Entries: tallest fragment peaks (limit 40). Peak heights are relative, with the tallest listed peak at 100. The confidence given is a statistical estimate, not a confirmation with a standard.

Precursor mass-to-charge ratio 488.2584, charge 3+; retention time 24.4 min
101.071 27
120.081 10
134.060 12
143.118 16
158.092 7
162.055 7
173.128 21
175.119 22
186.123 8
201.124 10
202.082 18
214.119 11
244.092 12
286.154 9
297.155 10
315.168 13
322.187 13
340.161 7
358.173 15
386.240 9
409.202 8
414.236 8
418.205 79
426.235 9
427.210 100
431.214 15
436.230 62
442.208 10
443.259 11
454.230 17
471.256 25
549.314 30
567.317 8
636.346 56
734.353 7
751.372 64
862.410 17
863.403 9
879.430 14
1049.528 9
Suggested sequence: ISNVGLQDSLNFR
Probability: 99%
Modifications: none
Chemical formula: C63H103N19O21
Precursor error: -2.9 ppm
Explained intensity: 67%
Measured neutral mass: 1461.753 Da
Residues the ladder does not order: I1-S2
Assigned peaks: 101.071 -> imm. Q, 120.081 -> imm. F, 158.092 -> y1-NH3, 173.128 -> a2, 175.119 -> y1, 186.123 -> NV-CO internal, 201.124 -> b2, 202.082 -> SN internal, 214.119 -> NV internal, 244.092 -> QD internal, 297.155 -> b3-H2O, 315.168 -> b3, 322.187 -> y2, 358.173 -> SNVG internal, 386.240 -> a4, 414.236 -> b4, 431.214 -> y7-H2O^2, 436.230 -> y3, 443.259 -> a5, 454.230 -> b5-NH3, 471.256 -> b5, 549.314 -> y4, 567.317 -> b6-NH3, 636.346 -> y5, 734.353 -> y6-NH3, 751.372 -> y6, 862.410 -> y7-NH3, 879.430 -> y7, 1049.528 -> y9

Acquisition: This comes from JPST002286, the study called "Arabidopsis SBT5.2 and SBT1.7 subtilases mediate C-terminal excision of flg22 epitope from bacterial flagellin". The sample: organism: Arabidopsis thaliana; strain: Columbia; material: native 2D gel piece of submerged culture medium; genotype: wild type; medium: B5 liquid medium with 1% sucrose; extract: in-gel Lys-C/trypsin digest. The digesting enzyme was trypsin. Spectra from Q Exactive, fragmentation method HCD.